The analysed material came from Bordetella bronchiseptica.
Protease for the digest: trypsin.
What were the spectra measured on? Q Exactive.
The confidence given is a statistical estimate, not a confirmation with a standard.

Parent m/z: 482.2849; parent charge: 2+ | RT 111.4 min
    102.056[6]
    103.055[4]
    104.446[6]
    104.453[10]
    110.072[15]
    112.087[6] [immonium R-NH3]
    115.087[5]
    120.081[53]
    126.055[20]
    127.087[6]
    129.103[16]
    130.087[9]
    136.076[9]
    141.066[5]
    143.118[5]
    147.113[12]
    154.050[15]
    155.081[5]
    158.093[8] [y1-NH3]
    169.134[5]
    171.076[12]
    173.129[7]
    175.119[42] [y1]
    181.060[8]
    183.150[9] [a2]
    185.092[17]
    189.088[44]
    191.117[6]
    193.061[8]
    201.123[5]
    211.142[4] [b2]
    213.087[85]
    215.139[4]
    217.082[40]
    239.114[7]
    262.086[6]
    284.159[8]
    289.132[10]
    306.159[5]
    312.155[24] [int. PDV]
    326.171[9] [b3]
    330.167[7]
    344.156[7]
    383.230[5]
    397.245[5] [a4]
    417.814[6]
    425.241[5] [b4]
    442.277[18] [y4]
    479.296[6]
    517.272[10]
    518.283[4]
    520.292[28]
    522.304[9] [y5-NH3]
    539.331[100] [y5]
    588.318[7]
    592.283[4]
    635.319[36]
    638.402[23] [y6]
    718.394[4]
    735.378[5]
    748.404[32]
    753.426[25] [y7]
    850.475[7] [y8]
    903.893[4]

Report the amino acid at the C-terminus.
The residue is arginine (R).

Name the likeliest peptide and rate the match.
IPDVPPVAR (confidence 0.99)
Apparently also in the isolation window: SEIDTLMR [z=2] - b2 217.082, y2 306.159, b3 330.167, y4 520.292, y5 635.319, y6 748.404